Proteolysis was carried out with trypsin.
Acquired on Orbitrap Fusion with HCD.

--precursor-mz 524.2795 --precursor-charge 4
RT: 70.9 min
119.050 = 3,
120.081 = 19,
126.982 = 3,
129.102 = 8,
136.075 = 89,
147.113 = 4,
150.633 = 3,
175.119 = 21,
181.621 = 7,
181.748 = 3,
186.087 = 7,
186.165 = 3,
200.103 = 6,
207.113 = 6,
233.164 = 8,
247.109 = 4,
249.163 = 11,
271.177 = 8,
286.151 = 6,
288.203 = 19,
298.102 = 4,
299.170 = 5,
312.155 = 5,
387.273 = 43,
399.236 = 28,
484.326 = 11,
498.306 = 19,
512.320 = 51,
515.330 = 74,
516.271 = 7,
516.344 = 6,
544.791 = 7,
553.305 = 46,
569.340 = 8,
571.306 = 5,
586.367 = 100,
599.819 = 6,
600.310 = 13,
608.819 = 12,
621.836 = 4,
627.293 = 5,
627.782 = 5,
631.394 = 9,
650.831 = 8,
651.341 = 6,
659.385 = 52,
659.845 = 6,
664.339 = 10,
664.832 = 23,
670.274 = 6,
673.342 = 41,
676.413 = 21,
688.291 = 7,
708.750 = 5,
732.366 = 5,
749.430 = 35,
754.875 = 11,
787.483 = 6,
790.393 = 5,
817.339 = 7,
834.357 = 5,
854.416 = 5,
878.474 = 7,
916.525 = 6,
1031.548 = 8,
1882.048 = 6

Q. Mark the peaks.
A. immonium F 120.081; immonium Y 136.075; y1 175.119; internal GQ 186.087; internal AQ 200.103; y2-NH3 271.177; b2 286.151; y2 288.203; internal AQV 299.170; y3 387.273; b3 399.236; a4 484.326; y4-NH3 498.306; b4 512.320; y4 515.330; b9 2+ 544.791; y5-NH3 569.340; y5 586.367; b10-H2O 2+ 599.819; b10-NH3 2+ 600.310; b10 2+ 608.819; a5 631.394; b5 659.385; b11-H2O 2+ 664.339; b11-NH3 2+ 664.832; b11 2+ 673.342; y6 749.430; b12 2+ 754.875; b6 787.483; b13 2+ 790.393; b14 2+ 854.416; y7 878.474; b7 916.525; b8 1031.548

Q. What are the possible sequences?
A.
#1 RELIFKEDGQEYAQVLR (0.99)

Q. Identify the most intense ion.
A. m/z 586.367 is y5: the last 5 residues (AQVLR), charge 1+.